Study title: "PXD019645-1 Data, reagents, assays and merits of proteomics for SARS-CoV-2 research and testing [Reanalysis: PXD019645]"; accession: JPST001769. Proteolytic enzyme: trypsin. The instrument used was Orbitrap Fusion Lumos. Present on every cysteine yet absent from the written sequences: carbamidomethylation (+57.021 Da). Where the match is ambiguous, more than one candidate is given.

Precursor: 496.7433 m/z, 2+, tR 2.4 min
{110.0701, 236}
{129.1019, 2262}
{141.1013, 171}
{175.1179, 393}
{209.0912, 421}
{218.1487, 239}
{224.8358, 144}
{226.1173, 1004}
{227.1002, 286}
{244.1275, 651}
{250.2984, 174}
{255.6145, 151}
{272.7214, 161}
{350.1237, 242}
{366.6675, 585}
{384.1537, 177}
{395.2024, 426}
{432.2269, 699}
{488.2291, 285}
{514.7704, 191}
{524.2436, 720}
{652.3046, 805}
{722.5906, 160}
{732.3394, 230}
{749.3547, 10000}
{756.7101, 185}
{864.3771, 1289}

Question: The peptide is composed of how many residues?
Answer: It has 8 residues.

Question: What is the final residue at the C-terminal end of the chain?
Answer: Arginine (R).

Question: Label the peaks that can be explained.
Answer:
175.1179,y1
395.2024,y3
524.2436,y4
652.3046,y5
749.3547,y6
864.3771,y7
244.1275,b2
366.6675,y6-NH3 2+
226.1173,b2-H2O
227.1002,b2-NH3
488.2291,precursor-NH3 2+

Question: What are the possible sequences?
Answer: KDPQEGYR
Posterior probability: 0.99
Lower-ranked matches: none

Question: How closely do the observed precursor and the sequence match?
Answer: Error -0.3 ppm vs. calculated m/z 496.7434.

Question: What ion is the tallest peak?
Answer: Ion y6 is the peak at m/z 749.3547: the last 6 residues (PQEGYR), charge 1+.

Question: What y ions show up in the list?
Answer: y1, y3, y4, y5, y6 and y7.

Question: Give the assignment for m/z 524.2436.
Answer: m/z 524.2436 is due to y4, that is, the last 4 residues (EGYR), charge 1+.